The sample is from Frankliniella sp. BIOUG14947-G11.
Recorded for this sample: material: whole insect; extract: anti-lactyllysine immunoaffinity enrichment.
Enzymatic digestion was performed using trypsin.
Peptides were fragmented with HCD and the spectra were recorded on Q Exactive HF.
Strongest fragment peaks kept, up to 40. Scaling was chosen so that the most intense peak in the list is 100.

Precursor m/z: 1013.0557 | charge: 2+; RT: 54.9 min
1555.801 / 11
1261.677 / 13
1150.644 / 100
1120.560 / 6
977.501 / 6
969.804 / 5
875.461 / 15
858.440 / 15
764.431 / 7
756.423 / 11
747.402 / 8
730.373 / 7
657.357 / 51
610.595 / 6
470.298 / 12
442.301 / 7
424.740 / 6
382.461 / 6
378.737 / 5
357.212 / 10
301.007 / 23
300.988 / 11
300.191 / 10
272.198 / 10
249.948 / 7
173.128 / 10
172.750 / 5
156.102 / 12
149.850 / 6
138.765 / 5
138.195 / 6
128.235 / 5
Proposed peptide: K[+72.0211]VGINYQPPTVVPGGDLAK [weak, 40%]
Peaks accounted for: 173.128 is a1; 272.198 is a2; 300.191 is b2; 357.212 is b3; 442.301 is a4; 470.298 is b4; 657.357 is y7; 730.373 is b6-NH3; 747.402 is b6; 756.423 is y8; 858.440 is b7-NH3; 875.461 is b7; 1150.644 is y12; 1261.677 is y13-NH3; 1555.801 is y15